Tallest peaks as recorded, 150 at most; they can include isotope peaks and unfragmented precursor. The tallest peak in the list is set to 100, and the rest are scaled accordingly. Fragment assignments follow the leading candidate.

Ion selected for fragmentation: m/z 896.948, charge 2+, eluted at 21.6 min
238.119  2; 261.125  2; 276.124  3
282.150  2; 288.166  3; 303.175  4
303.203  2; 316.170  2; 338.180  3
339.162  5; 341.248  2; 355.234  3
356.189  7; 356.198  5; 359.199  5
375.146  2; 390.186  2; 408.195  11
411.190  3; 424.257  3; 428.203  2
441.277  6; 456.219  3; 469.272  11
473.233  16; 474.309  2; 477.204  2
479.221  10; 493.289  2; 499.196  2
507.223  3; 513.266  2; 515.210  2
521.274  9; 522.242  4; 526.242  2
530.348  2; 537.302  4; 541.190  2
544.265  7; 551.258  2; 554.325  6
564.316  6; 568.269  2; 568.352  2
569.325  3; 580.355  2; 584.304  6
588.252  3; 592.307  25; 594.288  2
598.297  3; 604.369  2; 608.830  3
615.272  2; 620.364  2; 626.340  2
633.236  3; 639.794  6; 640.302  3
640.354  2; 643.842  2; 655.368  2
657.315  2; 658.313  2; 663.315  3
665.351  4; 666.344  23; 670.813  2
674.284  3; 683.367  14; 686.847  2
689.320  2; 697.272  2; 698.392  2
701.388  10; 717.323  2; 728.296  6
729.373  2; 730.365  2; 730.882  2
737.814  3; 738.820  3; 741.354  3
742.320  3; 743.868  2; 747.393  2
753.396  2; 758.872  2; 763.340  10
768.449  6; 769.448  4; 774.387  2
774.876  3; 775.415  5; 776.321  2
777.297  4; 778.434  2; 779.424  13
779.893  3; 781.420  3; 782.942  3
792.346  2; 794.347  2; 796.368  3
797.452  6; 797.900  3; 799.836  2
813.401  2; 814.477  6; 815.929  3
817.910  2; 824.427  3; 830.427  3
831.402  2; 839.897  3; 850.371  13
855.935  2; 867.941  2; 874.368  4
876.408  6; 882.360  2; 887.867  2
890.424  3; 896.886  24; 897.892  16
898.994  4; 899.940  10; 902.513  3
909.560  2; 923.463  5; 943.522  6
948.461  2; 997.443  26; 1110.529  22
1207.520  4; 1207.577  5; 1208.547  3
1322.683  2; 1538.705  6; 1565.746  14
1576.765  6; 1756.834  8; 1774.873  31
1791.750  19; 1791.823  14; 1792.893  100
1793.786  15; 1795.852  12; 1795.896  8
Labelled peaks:
* 303.175 = y3
* 338.180 = b4-H2O
* 339.162 = b4-NH3
* 356.189 = b4
* 441.277 = a5
* 469.272 = b5
* 477.204 = int(FSNQ)
* 584.304 = b6
* 655.368 = a7
* 665.351 = b7-H2O
* 666.344 = b7-NH3
* 683.367 = b7
* 763.340 = y6
* 774.387 = y14-H2O++
* 774.876 = y14-NH3++
* 778.434 = b8-H2O
* 779.424 = b8-NH3
* 831.402 = y15-H2O++
* 850.371 = y7
* 943.522 = b9
* 997.443 = y8
* 1110.529 = y9
* 1565.746 = y14
* 1792.893 = prec
Hits:
  LNAGIDVLFSNQW[Dioxidation]GAR (85%)
Modified residues: dioxidation on W13
Formula: C79H121N23O25
Calculated mass: 1791.8904 Da
Protein: Outer membrane autotransporter barrel domain protein (Amuc_0687, B2UPY9)
Protein positions: 1005-1020
Protein's organism: Akkermansia muciniphila
Observed mass: 1791.881 Da

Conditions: Sample species: Akkermansia muciniphila ATCC BAA-835. Conditions of this sample: strain: ATCC BAA-835; treatment: monoculture; medium: BHI base medium; material: cell pellet; time: 24 h. Proteins were cut into peptides with trypsin. For these measurements the instrument was timsTOF Pro.